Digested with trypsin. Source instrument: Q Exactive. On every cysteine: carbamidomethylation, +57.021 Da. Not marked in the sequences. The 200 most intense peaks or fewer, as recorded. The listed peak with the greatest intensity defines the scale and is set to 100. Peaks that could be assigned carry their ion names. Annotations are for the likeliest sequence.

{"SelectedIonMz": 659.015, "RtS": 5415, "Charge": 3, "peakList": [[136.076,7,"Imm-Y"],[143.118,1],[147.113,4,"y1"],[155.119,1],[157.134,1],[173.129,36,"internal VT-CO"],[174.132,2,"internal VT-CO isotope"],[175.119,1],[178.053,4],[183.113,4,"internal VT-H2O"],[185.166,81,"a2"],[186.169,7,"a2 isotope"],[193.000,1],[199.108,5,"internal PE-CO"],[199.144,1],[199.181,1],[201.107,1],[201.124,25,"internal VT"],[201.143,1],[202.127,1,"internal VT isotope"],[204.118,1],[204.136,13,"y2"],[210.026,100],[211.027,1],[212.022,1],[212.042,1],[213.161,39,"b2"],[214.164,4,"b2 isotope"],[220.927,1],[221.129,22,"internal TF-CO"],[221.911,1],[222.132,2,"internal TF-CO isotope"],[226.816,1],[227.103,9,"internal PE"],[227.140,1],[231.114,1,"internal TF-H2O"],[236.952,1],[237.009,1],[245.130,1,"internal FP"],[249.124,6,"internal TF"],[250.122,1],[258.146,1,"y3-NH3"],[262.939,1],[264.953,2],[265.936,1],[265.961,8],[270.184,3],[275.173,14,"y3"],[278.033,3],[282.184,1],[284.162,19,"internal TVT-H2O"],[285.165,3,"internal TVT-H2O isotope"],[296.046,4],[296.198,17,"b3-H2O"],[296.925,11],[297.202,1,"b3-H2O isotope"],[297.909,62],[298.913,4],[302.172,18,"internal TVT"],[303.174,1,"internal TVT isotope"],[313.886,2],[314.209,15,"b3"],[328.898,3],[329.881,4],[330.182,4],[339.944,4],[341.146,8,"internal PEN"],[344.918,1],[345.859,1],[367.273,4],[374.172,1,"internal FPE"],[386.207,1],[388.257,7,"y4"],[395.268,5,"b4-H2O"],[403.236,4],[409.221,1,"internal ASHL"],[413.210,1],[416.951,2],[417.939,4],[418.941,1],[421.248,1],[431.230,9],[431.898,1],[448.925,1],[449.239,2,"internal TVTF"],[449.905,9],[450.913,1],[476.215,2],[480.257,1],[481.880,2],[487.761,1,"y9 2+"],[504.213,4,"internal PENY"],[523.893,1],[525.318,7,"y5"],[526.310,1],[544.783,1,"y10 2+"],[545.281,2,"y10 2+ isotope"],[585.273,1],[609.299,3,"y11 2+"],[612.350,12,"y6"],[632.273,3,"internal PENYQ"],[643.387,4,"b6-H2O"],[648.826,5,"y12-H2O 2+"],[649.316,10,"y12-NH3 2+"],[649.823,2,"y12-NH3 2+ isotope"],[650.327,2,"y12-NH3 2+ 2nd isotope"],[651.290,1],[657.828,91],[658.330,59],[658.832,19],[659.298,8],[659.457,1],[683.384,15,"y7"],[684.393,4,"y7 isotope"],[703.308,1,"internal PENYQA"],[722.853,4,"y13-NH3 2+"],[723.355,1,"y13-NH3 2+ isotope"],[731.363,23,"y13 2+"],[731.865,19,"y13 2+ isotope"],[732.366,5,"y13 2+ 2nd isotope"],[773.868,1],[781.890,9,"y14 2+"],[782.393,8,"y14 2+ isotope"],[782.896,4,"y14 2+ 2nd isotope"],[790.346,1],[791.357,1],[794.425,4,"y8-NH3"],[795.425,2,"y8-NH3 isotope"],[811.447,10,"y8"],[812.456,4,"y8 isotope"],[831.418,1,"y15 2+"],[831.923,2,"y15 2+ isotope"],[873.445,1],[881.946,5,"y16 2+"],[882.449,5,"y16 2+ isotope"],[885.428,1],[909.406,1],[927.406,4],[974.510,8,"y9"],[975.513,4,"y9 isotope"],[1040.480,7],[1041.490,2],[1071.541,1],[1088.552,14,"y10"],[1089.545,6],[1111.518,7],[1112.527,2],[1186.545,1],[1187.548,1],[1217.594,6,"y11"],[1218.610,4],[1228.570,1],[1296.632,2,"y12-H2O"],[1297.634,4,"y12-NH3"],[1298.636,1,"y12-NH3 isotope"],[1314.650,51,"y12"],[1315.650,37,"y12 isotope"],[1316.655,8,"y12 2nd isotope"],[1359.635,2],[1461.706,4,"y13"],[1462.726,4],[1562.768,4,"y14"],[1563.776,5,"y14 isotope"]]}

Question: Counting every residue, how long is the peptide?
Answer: Residues: 18.

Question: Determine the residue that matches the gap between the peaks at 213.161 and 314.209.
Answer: The gap amounts to 101.048; the matching residue is threonine (T) at residue mass 101.048.

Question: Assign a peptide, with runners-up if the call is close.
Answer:
- LVTVTFPENYQASHLAGK (0.99)

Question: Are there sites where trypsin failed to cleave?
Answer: No, none.

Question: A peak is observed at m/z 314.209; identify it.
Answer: At m/z 314.209 the ion is b3, which denotes the first 3 residues (LVT), charge 1+.

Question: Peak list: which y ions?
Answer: y1, y2, y3, y4, y5, y6, y7, y8, y9, y10, y11, y12, y13, y14, y15 and y16.

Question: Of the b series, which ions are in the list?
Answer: b2 and b3.